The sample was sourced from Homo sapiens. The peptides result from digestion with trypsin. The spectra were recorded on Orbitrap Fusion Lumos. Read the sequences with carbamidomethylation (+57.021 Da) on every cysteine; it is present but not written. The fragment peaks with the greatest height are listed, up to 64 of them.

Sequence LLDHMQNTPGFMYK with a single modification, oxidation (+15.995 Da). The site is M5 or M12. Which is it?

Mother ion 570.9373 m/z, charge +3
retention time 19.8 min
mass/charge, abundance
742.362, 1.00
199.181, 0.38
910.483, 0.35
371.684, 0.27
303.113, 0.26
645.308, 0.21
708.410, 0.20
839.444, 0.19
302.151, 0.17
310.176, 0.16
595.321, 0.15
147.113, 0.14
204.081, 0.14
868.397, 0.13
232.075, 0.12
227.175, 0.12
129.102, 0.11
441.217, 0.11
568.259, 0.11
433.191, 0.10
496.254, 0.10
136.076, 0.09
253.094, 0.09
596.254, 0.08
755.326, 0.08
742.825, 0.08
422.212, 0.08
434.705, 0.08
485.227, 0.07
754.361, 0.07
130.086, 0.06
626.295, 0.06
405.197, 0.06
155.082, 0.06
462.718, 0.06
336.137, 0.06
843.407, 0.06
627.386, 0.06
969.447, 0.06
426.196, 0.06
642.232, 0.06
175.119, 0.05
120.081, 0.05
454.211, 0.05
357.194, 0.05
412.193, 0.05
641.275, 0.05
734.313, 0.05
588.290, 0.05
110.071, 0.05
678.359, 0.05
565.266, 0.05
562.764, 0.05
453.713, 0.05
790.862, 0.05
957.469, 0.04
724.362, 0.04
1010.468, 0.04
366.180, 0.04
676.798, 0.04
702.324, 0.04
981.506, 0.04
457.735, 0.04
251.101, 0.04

LLDHM(ox)QNTPGFMYK, with M5 as the site. A modification at M5 accounts for y6++ at 371.684, y5 at 645.308 and y6 at 742.362, whereas one at M12 does not.

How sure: 99%
Assignments: {"742.362": "y6", "199.181": "a2", "371.684": "y6++", "645.308": "y5", "302.151": "int(PGF)", "310.176": "y2", "147.113": "y1", "868.397": "b7", "227.175": "b2", "129.102": "y1-H2O", "441.217": "y3", "433.191": "int(PGFM)", "136.076": "imm. Y", "253.094": "int(DH)", "596.254": "int(PGFMY)", "742.825": "y12++", "422.212": "y7++", "434.705": "b7++", "485.227": "b8++", "754.361": "b6", "130.086": "y1-NH3", "626.295": "b5", "155.082": "int(PG)", "336.137": "int(GFM)", "843.407": "y7", "969.447": "b8", "426.196": "b7-NH3++", "120.081": "imm. F", "734.313": "y12-NH3++", "588.290": "y4", "110.071": "imm. H", "565.266": "parent-NH3+++", "366.180": "int(LDH)", "676.798": "y11-NH3++"}